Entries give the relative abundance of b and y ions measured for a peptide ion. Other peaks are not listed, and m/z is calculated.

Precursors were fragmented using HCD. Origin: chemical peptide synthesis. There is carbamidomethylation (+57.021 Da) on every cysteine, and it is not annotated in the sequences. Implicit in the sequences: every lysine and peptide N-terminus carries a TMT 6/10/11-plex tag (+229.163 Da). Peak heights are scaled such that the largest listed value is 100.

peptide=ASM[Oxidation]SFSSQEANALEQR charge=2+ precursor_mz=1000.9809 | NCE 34
303.178(100%) [y2]
301.207(67%) [b1]
175.119(42%) [y1]
388.239(33%) [b2]
801.421(33%) [y7]
432.220(17%) [y3]
1145.555(17%) [y10]
1232.587(17%) [y11]
535.275(8%) [b3]
545.304(8%) [y4]
616.341(8%) [y5]
622.307(8%) [b4]
730.384(8%) [y6]
769.375(8%) [b5]
930.464(8%) [y8]
1379.655(8%) [y12]
1466.687(8%) [y13]

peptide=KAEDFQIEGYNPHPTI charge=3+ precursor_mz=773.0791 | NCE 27
877.462(100%) [b11^2]
330.202(64%) [y3]
451.771(46%) [b4^2]
589.335(42%) [b6^2]
710.398(39%) [b8^2]
994.518(37%) [b13^2]
645.877(35%) [b7^2]
738.909(33%) [b9^2]
820.440(29%) [b10^2]
564.314(17%) [y5]
898.442(9%) [y8]
1027.484(8%) [y9]
525.305(6%) [b5^2]
925.988(6%) [b12^2]
233.150(5%) [y2]
394.258(5%) [b3^2]
1140.568(5%) [y10]
467.261(4%) [y4]
1415.695(4%) [y12]
678.357(2%) [y6]
902.535(2%) [b4]
1049.603(2%) [b5]
1177.662(2%) [b6]
587.428(1%) [b1]
841.420(1%) [y7]

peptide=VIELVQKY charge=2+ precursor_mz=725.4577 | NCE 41
571.365(100%) [b3]
329.239(70%) [b1]
684.449(65%) [b4]
783.518(36%) [b5]
667.398(31%) [y3]
442.323(30%) [b2]
539.339(29%) [y2]
766.466(23%) [y4]
879.550(17%) [y5]
911.576(15%) [b6]
1008.593(14%) [y6]
1121.677(14%) [y7]
634.921(4%) [b7^2]

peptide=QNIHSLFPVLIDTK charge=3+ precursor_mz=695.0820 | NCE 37
405.227(100%) [b5^2]
477.323(54%) [y2]
592.350(48%) [y3]
361.711(44%) [b4^2]
705.434(41%) [y4]
585.356(39%) [b3]
818.518(36%) [y5]
1014.640(35%) [y7]
535.303(34%) [b7^2]
461.769(33%) [b6^2]
376.276(14%) [y1]
472.272(14%) [b2]
809.447(14%) [b5]
722.415(13%) [b4]
922.531(13%) [b6]
1069.599(12%) [b7]
917.587(10%) [y6]
583.830(8%) [b8^2]
633.364(6%) [b9^2]
1161.708(5%) [y8]
120.081(3%) [immonium F]
358.229(3%) [b1]
507.823(3%) [y7^2]

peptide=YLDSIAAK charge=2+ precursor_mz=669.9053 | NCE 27
621.345(100%) [b3]
393.234(67%) [b1]
718.466(66%) [y5]
518.350(55%) [y3]
376.276(44%) [y1]
447.313(38%) [y2]
506.318(37%) [b2]
833.493(15%) [y6]
946.577(14%) [y7]
821.461(12%) [b5]
708.377(11%) [b4]
631.434(10%) [y4]
892.498(10%) [b6]
963.535(7%) [b7]

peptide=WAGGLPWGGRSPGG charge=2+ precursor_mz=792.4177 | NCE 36
714.414(100%) [b5]
416.250(74%) [b1]
601.330(73%) [b4]
230.114(63%) [y3]
870.422(60%) [y9]
1168.586(45%) [y13]
634.349(40%) [b10^2]
487.287(39%) [b2]
1097.549(27%) [y12]
317.146(20%) [y4]
544.308(17%) [b3]
587.290(15%) [y7]
677.865(11%) [b11^2]
773.369(9%) [y8]
133.061(8%) [y2]
530.268(7%) [y6]
1040.527(7%) [y11]
1111.589(6%) [b9]
473.247(5%) [y5]
983.506(4%) [y10]
997.546(4%) [b7]
811.466(3%) [b6]

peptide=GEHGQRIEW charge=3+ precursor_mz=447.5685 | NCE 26
568.804(100%) [b8^2]
788.405(73%) [y6]
416.234(46%) [b2]
277.150(37%) [b3^2]
447.741(32%) [b6^2]
205.097(17%) [y1]
731.383(14%) [y5]
504.283(10%) [b7^2]
603.325(9%) [y4]
305.661(8%) [b4^2]
553.293(7%) [b3]
463.236(5%) [y7^2]
369.690(3%) [b5^2]
287.192(2%) [b1]
610.315(2%) [b4]
334.140(1%) [y2]